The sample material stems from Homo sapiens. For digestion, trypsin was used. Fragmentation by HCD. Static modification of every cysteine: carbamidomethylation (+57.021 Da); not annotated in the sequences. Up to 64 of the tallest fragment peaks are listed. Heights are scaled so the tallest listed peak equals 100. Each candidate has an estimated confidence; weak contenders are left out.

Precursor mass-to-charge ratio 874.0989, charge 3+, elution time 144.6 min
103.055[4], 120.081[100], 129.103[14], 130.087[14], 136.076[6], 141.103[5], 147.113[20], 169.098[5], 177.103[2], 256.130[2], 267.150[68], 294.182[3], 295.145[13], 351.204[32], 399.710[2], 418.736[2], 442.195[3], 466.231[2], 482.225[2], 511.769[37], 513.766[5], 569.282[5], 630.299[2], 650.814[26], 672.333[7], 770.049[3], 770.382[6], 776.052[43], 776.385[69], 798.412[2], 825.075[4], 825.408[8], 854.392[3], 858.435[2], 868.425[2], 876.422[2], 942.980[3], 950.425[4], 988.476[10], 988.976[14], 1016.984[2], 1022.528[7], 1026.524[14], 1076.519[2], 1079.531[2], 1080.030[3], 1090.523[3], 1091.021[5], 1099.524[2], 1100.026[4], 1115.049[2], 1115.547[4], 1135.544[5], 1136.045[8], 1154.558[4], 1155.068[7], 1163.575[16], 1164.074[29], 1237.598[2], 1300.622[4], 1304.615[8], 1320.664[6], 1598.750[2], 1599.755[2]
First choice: FFPASADRTVIDYN[Deamidated]GERTLDGFK (confidence 99%)
PTMs: deamidation on N14
Calculated monoisotopic mass: 2619.2605 Da
Share of listed intensity explained: 84%
Bonds covered: 13 of 22
Neutral mass: 2619.275 Da
Order not shown by the fragments: S5-D7, R8-D12, G15-E16, R17-L19
Fragment annotation:
| m/z | ion |
|---|---|
| 120.081 | immonium F |
| 129.103 | y(1)-H2O+ |
| 130.087 | y(1)-NH3+ |
| 136.076 | immonium Y |
| 141.103 | int(PA-CO) |
| 147.113 | y(1)+ |
| 169.098 | int(PA) |
| 256.130 | int(PAS) |
| 267.150 | a(2)+ |
| 294.182 | y(2)+ |
| 295.145 | b(2)+ |
| 351.204 | y(3)+ |
| 418.736 | y(7)++ |
| 442.195 | int(PASAD) |
| 466.231 | y(4)+ |
| 511.769 | y(9)++ |
| 569.282 | y(10)++ |
| 650.814 | y(11)++ |
| 776.052 | y(21)+++ |
| 776.385 | y(21)+++ 13C |
| 825.075 | y(22)+++ |
| 825.408 | y(22)+++ 13C |
| 868.425 | parent-NH3+++ |
| 942.980 | y(16)++ |
| 1022.528 | y(9)+ |
| 1079.531 | y(19)++ |
| 1080.030 | y(19)++ 13C |
| 1115.049 | y(20)++ |
| 1115.547 | y(20)++ 13C |
| 1135.544 | b(20)++ |
| 1136.045 | b(20)++ 13C |
| 1154.558 | y(21)-H2O++ |
| 1155.068 | y(21)-H2O++ 13C |
| 1163.575 | y(21)++ |
| 1164.074 | y(21)++ 13C |
| 1237.598 | b(22)++ |
| 1300.622 | y(11)+ |
| 1320.664 | b(12)+ |
| 1598.750 | b(14)+ |
| 1599.755 | b(14)+ 13C |